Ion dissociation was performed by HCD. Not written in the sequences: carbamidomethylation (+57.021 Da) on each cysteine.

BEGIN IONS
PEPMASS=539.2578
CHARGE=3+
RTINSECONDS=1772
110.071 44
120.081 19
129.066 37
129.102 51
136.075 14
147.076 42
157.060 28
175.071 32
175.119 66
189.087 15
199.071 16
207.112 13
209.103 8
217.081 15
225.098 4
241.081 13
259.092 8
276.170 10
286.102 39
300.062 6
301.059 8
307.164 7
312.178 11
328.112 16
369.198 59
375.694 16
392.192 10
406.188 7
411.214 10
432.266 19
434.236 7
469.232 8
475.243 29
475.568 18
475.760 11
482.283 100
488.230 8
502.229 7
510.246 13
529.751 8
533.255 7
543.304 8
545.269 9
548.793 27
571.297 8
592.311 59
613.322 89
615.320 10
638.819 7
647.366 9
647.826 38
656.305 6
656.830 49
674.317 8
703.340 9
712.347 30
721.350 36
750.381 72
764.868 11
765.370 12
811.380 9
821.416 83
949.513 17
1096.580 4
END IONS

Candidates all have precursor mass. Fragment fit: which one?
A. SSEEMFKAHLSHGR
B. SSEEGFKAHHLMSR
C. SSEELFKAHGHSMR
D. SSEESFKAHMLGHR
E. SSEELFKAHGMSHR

D
Number of matched b and y ions: 7 for A, 6 for B, 8 for C, 19 for D and 9 for E.

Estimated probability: 0.99
Peaks accounted for:
482.28: y4
613.32: y5
821.42: y7
750.38: y6
175.12: y1
369.20: y3
592.31: y10++
656.83: y11++
110.07: imm. H
147.08: a2
286.10: b3-H2O
647.83: y11-H2O++
721.35: y12++
175.07: b2
712.35: y12-H2O++
157.06: b2-H2O
548.79: y9++
120.08: imm. F
949.51: y8
375.69: y6++
199.07: int(SE-H2O)
189.09: int(SE-CO)
217.08: int(SE)
241.08: int(EE-H2O)
510.25: y13+++
765.37: y13++ M+1
312.18: y2
764.87: y13++
411.21: y7++
276.17: int(FK)
209.10: int(AH)
259.09: int(EE)
533.26: prec-H2O+++
434.24: int(SFKA)
502.23: b9++
307.16: y5++
1096.58: y9